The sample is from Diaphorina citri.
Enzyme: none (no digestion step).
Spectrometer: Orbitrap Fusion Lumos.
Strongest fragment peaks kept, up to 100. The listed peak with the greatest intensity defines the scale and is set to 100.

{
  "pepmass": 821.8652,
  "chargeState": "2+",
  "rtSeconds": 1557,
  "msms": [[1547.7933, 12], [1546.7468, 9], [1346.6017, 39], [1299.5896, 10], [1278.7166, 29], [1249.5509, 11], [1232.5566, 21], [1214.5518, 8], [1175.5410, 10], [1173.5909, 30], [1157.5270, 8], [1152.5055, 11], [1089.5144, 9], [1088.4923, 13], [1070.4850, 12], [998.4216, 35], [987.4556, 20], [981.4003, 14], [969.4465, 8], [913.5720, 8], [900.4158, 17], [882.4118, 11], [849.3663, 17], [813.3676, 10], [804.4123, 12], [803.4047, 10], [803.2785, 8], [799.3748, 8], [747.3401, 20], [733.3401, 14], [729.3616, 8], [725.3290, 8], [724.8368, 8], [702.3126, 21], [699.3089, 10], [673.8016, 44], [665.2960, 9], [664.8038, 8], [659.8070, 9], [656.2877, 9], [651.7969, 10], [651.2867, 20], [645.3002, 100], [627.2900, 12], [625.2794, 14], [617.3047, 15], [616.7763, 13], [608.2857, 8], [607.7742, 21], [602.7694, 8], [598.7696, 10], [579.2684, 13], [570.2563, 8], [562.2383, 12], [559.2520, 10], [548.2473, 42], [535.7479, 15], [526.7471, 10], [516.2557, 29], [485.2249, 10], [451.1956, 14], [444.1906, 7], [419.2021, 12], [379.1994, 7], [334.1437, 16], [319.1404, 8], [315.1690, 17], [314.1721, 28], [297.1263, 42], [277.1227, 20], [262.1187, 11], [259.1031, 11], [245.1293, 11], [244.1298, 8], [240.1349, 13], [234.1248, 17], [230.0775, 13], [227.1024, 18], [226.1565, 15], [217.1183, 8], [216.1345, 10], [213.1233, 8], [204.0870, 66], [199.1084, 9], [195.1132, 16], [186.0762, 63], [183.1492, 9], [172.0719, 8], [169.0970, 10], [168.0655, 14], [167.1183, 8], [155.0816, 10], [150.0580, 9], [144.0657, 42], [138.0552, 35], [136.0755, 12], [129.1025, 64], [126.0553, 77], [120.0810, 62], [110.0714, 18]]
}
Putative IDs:
1. PPPSHEPGTSTSGNFM: very high
Mods: none
Formula: C70H103N19O25S
Theoretical neutral mass: 1641.7093 Da
Error: +4.0 ppm
Share of listed intensity explained: 43%
From protein: SHC-transforming protein 1 (LOC103509874, A0A1S3D261)
Taxon: Diaphorina citri
Observed mass: 1641.716 Da
Order not shown by the fragments: P3-S4, P7-G8
Peaks accounted for: y1 +M = 150.06; y2 +F = 297.13; y10 = 998.42; b2 +PP = 195.11; b4 +PS = 379.20; b5 +H = 516.26; b6 +E = 645.30; b8 +PG = 799.37; b9 +T = 900.42; b10 +S = 987.46; b11 +T = 1088.49; b12 +S = 1175.54; b13 +G = 1232.56; b13^2+ = 616.78; b14 +N = 1346.60; b14^2+ = 673.80; b15^2+ +F = 747.34; y10-17 = 981.40; b6-18 = 627.29; b9-18 = 882.41; b10-18 = 969.45; b10-18^2+ = 485.22; b11-18 = 1070.49; b11-18^2+ = 535.75; b12-18 = 1157.53; b12-18^2+ = 579.27; b13-18 = 1214.55; b13-18^2+ = 607.77; b14-18^2+ = 664.80; b14-17^2+ = 665.30; a2 = 167.12; a6 = 617.30; int SGN = 259.10; int GNF = 319.14; int PPSH = 419.20; int PSHE = 451.20; int PPSHE = 548.25; imm. H = 110.07; imm. F = 120.08